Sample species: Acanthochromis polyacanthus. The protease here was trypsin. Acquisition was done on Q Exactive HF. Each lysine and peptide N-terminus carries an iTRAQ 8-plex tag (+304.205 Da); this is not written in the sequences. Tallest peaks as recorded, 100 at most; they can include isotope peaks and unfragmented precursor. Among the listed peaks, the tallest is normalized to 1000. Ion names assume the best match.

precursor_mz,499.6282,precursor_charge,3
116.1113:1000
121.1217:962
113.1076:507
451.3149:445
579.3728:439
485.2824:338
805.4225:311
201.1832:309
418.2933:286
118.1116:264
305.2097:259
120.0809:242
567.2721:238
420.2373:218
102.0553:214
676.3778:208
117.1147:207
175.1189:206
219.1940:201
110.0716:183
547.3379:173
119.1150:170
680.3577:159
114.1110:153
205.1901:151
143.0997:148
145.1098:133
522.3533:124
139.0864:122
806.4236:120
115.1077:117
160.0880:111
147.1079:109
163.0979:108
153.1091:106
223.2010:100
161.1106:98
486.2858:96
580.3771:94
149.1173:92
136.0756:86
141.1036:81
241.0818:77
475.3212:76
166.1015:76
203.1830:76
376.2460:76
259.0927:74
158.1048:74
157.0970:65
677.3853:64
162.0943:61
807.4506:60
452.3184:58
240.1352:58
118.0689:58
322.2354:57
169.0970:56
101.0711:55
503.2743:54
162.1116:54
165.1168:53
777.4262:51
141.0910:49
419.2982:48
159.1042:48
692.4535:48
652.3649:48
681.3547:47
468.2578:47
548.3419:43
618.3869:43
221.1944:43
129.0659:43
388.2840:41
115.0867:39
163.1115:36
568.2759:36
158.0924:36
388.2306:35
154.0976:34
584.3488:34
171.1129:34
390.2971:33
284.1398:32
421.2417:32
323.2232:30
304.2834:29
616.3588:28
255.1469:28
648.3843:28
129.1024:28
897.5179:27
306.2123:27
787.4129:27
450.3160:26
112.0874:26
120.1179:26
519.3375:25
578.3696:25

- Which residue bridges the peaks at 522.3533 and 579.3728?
  Delta = 57.0195; match: glycine (G) (residue mass 57.0215).

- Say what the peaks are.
  451.31 is y1 +K, 522.35 is y2 +A, 579.37 is y3 +G, 692.45 is y4 +L, 418.29 is b1 +I, 547.34 is b2 +E, 676.38 is b3 +E, 805.42 is b4 +E, 787.41 is b4-H2O, 390.30 is a1, 519.34 is a2, 648.38 is a3, 777.43 is a4, 102.06 is immonium E, 305.21 is intact tag, 113.11 is reporter, 114.11 is reporter, 115.11 is reporter, 116.11 is reporter, 117.11 is reporter, 118.11 is reporter, 119.12 is reporter, 120.12 is reporter, 121.12 is reporter, 306.21 is intact tag+i, 419.30 is b1+i, 452.32 is y1+i, 548.34 is b2+i, 580.38 is y3+i, 677.39 is b3+i, 806.42 is b4+i

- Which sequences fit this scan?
  IEEELGAK (near certain)

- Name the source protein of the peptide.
  phosphopyruvate hydratase (A0A3Q1GHD0), residues 436 to 443.

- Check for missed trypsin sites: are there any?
  It has none.